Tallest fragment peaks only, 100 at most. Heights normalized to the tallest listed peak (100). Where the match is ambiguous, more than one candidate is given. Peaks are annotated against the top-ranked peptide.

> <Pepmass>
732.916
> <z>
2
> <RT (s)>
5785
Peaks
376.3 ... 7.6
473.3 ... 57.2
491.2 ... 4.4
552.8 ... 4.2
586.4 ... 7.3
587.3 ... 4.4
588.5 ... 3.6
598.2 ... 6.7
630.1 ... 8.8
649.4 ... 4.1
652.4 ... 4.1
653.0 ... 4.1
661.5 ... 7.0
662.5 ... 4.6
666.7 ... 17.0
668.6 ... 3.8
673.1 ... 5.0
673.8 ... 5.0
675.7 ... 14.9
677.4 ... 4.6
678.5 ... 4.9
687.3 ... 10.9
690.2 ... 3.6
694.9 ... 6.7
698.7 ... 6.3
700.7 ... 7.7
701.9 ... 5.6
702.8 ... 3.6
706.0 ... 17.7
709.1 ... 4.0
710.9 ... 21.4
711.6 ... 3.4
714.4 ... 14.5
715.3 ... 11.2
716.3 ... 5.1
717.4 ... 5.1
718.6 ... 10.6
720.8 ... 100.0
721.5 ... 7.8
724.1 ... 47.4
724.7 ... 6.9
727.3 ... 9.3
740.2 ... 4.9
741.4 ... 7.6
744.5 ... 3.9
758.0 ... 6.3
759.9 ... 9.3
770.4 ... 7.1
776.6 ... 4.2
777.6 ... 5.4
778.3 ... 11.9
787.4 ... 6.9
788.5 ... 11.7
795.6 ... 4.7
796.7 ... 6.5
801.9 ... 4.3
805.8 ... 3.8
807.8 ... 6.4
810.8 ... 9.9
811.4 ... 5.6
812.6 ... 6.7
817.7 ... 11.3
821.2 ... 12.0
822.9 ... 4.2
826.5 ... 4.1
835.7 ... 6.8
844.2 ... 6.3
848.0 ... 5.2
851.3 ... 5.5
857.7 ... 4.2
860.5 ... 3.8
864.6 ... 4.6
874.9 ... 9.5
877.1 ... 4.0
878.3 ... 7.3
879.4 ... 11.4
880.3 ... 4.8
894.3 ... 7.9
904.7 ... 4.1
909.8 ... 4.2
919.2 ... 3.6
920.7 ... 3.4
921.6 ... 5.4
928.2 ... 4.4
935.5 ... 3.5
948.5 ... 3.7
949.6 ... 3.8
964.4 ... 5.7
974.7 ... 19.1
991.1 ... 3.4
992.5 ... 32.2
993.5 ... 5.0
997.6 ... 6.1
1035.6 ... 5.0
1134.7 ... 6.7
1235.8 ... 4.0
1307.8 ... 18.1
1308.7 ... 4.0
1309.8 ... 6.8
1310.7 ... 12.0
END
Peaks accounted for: {"376.3": "y1", "473.3": "y2", "491.2": "b2", "586.4": "y3", "677.4": "b3", "687.3": "y4", "724.1": "parent-H2O++", "770.4": "y5-H2O", "778.3": "b4", "788.5": "y5", "879.4": "b5", "880.3": "b5 13C", "974.7": "y6", "992.5": "b6", "993.5": "b6 13C", "1134.7": "y7"}
Ranking:
  (tmt)-TC(cam)WTTLPK(tmt) - 99%
Calculated mass: 1463.8212 Da
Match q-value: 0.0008
From protein: Protein Wnt-7b (WNT7B, P56706)
Location: 213-220

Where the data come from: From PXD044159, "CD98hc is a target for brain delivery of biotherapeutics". Organism(s): Homo sapiens. Protease used: trypsin. Acquisition details: instrument Orbitrap Fusion, fragmentation CID. Low-resolution MS/MS; allow 0.5 m/z on fragment masses.